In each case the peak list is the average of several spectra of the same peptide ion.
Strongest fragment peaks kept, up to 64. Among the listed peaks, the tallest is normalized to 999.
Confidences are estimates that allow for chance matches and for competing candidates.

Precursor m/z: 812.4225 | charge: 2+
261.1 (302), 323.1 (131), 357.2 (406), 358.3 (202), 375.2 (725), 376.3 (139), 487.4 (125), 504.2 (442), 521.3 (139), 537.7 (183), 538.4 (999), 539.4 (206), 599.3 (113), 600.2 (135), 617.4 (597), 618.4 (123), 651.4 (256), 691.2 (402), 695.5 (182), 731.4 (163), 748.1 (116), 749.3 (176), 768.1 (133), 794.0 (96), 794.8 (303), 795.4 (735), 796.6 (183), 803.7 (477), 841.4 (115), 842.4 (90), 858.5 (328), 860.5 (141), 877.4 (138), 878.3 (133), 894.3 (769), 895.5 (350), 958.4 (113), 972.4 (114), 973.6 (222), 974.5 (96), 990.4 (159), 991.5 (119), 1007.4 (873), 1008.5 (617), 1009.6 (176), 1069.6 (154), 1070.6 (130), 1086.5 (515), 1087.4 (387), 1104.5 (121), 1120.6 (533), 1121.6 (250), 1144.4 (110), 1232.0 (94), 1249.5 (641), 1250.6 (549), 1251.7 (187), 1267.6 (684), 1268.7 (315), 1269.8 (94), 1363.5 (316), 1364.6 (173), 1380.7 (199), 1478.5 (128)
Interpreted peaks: 261.1 = y2 +NK | 375.2 = y3 +N | 538.4 = y4 +Y | 651.4 = y5 +I | 894.3 = y7 +QD | 1007.4 = y8 +L | 1120.6 = y9 +I | 1267.6 = y10 +F | 1380.7 = y11 +I | 691.2 = y11++ | 357.2 = b3 +NEI | 504.2 = b4 +F | 617.4 = b5 +I | 858.5 = b7 +LQ | 973.6 = b8 +D | 1086.5 = b9 +I | 1249.5 = b10 +Y | 1363.5 = b11 +N | 521.3 = y4-NH3 | 749.3 = y6-NH3 | 877.4 = y7-NH3 | 990.4 = y8-NH3 | 487.4 = b4-NH3 | 599.3 = b5-H2O | 600.2 = b5-NH3 | 841.4 = b7-NH3 | 1069.6 = b9-NH3 | 803.7 = prec-H2O++ | 376.3 = y3 M+1 | 539.4 = y4 M+1 | 618.4 = b5 M+1 | 974.5 = b8 M+1 | 991.5 = y8-NH3 M+1 | 1008.5 = y8 M+1 | 1070.6 = b9-NH3 M+1 | 1087.4 = b9 M+1 | 1121.6 = y9 M+1 | 1250.6 = b10 M+1 | 1268.7 = y10 M+1 | 1364.6 = b11 M+1
First choice: NEIFILQDIYNNK
Assignment confidence: 99%
Mods: none
Monoisotopic mass: 1622.8304 Da
Intensity explained: 77%
Backbone bonds with an ion: 10 of 12

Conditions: The analysed material came from Plasmodium falciparum. Acquired with CID fragmentation. The fragment scans are low resolution (about ±0.5 m/z).